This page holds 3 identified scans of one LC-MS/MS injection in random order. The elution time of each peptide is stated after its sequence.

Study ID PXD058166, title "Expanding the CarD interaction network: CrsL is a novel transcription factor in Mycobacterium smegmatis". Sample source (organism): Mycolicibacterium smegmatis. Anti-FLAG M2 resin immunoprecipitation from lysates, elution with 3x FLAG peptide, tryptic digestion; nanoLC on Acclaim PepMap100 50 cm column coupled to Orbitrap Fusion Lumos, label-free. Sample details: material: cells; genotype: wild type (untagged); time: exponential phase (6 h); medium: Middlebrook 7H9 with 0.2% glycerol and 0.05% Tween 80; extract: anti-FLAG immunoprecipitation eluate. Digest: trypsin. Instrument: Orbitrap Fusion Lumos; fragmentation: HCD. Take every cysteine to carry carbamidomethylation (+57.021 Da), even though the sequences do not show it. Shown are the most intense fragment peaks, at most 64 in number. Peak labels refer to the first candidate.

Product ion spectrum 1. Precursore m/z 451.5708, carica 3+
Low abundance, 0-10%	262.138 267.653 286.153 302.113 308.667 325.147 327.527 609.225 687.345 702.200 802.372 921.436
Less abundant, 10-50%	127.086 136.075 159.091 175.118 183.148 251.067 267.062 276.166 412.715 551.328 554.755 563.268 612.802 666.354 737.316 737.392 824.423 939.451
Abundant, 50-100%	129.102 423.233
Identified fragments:
mz,ion
159.091,imm(W)
175.118,y1
267.653,y4-NH3^2
276.166,y2
286.153,internal-VW
302.113,internal-WD
412.715,y7^2
423.233,y3
551.328,y4
554.755,y9-NH3^2
563.268,y9^2
612.802,y10^2
666.354,y5
687.345,b6
737.392,y6
802.372,b7
824.423,y7
921.436,y8-H2O
939.451,y8
Best hit: KVWDSADKFTR
How sure: 99%
RT (min): 21.1

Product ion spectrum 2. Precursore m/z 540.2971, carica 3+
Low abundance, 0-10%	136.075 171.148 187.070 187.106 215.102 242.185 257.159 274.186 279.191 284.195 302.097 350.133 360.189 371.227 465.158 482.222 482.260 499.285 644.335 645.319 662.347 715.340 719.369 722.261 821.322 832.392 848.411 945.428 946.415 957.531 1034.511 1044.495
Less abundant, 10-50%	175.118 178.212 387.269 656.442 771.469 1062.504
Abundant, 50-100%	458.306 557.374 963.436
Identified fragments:
mz,ion
136.075,imm(Y)
175.118,y1
187.070,internal-GE
187.106,internal-DV-CO
215.102,internal-DV
242.185,b2
257.159,y2-NH3
274.186,y2
279.191,y5^2
284.195,internal-VAL
302.097,internal-GED
350.133,internal-YGE
360.189,b6^2
371.227,b3
387.269,y3
458.306,y4
465.158,internal-YGED
482.222,b8^2
482.260,b4-NH3
499.285,b4
557.374,y5
644.335,b5-H2O
645.319,b5-NH3
656.442,y6
662.347,b5
719.369,b6
771.469,y7
848.411,b7
945.428,b8-H2O
946.415,b8-NH3
957.531,y9
963.436,b8
1034.511,a9
1044.495,b9-H2O
1062.504,b9
Best hit: KLEQYGEDVVALVR
How sure: 99%
RT (min): 43.9

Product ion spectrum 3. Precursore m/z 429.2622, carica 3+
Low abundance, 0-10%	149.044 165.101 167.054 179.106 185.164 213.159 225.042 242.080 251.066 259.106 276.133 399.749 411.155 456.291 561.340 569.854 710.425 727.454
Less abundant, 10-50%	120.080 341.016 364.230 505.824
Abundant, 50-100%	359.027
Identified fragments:
mz,ion
120.080,imm(F)
259.106,b2-NH3
276.133,b2
364.230,y6^2
399.749,y7^2
456.291,y8^2
505.824,y9^2
561.340,y10-NH3^2
569.854,y10^2
710.425,y6-NH3
727.454,y6
Best hit: FQVLAPVVRTR
How sure: 99%
RT (min): 34.3